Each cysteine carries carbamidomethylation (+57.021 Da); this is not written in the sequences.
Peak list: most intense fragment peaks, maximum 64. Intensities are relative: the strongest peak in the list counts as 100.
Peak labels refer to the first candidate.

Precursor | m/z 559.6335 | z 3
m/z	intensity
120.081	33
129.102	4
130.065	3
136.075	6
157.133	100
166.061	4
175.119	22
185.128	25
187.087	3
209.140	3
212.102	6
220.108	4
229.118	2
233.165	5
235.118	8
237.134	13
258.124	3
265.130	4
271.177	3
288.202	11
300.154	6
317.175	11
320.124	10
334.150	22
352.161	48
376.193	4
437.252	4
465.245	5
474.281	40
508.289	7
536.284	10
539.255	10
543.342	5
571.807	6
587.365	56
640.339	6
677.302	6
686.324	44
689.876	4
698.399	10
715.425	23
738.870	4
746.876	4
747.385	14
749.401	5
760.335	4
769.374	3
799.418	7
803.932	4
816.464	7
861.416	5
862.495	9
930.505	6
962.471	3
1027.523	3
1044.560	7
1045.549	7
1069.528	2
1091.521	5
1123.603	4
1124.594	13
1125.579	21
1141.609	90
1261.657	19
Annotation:
- 175.119: y1 +R
- 288.202: y2 +I
- 474.281: y3 +W
- 587.365: y4 +L
- 715.425: y5 +Q
- 816.464: y6 +T
- 930.505: y7 +N
- 1044.560: y8 +N
- 1141.609: y9 +P
- 746.876: y12^2 +DVH
- 185.128: b2 +AL
- 300.154: b3 +D
- 536.284: b5 +VH
- 317.175: b6^2 +P
- 747.385: b7 +N
- 861.416: b8 +N
- 962.471: b9 +T
- 271.177: y2-NH3
- 698.399: y5-NH3
- 1027.523: y8-NH3
- 1123.603: y9-H2O
- 1124.594: y9-NH3
- 1261.657: y10-NH3
- 157.133: a2
- 508.289: a5
- 209.140: int VH-CO
- 212.102: int PN
- 229.118: int LD
- 235.118: int HP
- 237.134: int VH
- 352.161: int DVH
- 465.245: int LDVH
Peptide: ALDVHPNNTQLWIR (0.99)
Mods: none | Calculated mass: 1675.8794 Da | Intensity explained: 69% | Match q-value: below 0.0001 | Protein: Pre-mRNA-splicing factor Syf1-like N-terminal HAT-repeats domain-containing protein (SMACR_04300, A0A8S9A3W2) | Protein positions: 98-111 | Organism: Sordaria macrospora | Residues whose order the peaks leave open: A1-L2, V4-H5
Likely also present: GDFIFYSNR [z=2] - b3 320.124, y3 376.193, y4 539.255, y5 686.324

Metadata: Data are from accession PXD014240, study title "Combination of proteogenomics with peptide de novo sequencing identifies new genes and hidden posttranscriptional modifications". This one is from Sordaria macrospora. Experimental condition: strain: R19027 (wild type); genotype: wild type; genome: PRJNA391581; material: mycelium; time: 7 days; medium: BMM liquid medium; method: trypsin digestion, pH 8. Proteins were subjected to digestion with trypsin.